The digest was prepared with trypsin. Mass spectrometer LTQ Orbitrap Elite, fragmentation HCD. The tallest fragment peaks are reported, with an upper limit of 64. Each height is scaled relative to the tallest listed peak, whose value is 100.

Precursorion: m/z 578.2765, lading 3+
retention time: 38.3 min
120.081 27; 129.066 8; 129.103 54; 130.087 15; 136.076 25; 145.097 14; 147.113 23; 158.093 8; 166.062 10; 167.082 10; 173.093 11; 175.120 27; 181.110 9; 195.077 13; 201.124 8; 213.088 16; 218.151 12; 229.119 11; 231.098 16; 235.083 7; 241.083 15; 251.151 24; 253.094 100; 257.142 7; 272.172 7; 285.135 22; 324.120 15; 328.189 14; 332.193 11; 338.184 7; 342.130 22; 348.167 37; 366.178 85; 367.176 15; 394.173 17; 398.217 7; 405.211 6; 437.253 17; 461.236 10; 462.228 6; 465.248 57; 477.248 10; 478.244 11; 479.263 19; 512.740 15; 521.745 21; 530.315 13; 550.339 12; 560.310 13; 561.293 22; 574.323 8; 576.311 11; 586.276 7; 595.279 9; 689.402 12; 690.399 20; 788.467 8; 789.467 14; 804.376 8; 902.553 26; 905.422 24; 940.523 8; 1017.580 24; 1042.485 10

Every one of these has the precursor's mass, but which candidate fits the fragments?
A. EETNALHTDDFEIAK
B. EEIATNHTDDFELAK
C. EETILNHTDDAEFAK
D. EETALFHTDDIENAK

EETALFHTDDIENAK, listed as D. Matching the b and y ions to the spectrum gives 2 for A, 3 for B, 2 for C and 10 for D.

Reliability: near certain, 99%
What each peak is: 120.081 immonium F, 129.103 y1-H2O, 130.087 y1-NH3, 147.113 y1, 201.124 y2-NH3, 218.151 y2, 231.098 a2, 241.083 b2-H2O, 332.193 y3, 342.130 b3-H2O, 398.217 int. LFH, 461.236 y4, 512.740 y9-H2O^2+, 521.745 y9^2+, 574.323 y5, 586.276 y10-H2O^2+, 595.279 y10^2+, 804.376 y7, 905.422 y8, 1042.485 y9